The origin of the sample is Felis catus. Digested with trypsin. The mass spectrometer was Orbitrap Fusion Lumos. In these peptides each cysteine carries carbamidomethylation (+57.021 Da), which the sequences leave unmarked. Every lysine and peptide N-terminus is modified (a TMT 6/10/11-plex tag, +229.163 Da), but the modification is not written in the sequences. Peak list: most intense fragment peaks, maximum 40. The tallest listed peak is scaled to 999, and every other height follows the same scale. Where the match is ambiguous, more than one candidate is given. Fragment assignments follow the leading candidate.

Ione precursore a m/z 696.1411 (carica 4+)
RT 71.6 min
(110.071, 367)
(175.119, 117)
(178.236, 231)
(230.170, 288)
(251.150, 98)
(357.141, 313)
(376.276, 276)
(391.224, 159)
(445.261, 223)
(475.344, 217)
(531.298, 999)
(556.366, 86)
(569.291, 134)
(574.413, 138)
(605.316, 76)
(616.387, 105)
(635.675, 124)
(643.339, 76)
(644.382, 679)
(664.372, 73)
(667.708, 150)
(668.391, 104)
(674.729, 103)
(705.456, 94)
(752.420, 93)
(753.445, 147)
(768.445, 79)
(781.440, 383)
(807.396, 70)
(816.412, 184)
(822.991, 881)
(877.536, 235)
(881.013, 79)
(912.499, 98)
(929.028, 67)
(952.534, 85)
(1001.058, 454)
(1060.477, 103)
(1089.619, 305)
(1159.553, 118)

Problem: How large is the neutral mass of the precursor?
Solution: The m/z less the proton mass (1.00728), all multiplied by 4, is 2780.535 Da.

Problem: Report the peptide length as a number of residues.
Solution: Its length is 20 residues.

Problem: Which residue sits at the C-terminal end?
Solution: Lysine, i.e. K.

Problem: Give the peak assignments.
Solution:
376.276 → y1
475.344 → y2
574.413 → y3
705.456 → y4
877.536 → y6
1089.619 → y8
822.991 → y11^2+
952.534 → y14^2+
1001.058 → y15^2+
667.708 → y15^3+
531.298 → b3
644.382 → b4
781.440 → b5
391.224 → b5^2+
569.291 → b9^2+
635.675 → b14^3+
616.387 → a4
753.445 → a5
251.150 → int(IH)
357.141 → int(PGSD)
556.366 → int(PTK)
768.445 → int(PTKPD)
110.071 → Imm-H
230.170 → whole tag

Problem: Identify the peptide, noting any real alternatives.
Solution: VSDIHPGSDPTKPDATMVVK
ID confidence: near certain
Probable second peptide in the scan: IM(+15.99)DPNIVGNEHYDVAR (3+), giving y1 175.119, b3 605.316, b5 816.412, y9 1060.477, y10 1159.553